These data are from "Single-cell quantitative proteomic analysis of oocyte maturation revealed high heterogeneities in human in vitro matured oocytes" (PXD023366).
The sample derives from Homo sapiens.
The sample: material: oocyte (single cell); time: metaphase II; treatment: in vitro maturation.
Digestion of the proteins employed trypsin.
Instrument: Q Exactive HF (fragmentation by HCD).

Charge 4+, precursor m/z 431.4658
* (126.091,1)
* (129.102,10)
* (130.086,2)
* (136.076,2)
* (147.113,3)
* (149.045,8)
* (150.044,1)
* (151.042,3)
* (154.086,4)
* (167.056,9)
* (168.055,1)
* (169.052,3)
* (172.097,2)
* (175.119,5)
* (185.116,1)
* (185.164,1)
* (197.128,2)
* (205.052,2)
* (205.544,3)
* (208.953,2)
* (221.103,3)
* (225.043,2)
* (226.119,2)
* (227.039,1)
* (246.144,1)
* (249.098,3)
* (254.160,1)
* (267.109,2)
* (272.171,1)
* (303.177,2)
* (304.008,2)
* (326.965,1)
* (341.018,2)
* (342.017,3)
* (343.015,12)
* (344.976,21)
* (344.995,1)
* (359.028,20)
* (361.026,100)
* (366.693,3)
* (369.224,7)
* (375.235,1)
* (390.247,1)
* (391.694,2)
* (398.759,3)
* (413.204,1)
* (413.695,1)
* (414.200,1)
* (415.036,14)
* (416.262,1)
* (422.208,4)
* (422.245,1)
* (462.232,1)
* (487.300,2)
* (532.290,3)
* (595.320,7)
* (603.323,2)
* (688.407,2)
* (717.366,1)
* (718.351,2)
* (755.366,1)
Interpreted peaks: 369.22 is y3; 175.12 is y1; 391.69 is y8-H2O 2+; 462.23 is b8 2+; 185.12 is y3 2+; 272.17 is y2; 755.37 is b6; 254.16 is b2
Interpretation: RPKEEDPATGTGDPPR (prob. 90%)
Modifications: none
Calculated mass: 1721.8333 Da
Precursor mass error: +0.5 ppm
Matched intensity: 6%
Cleavages seen: 6 of 15
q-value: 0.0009
Organism: Homo sapiens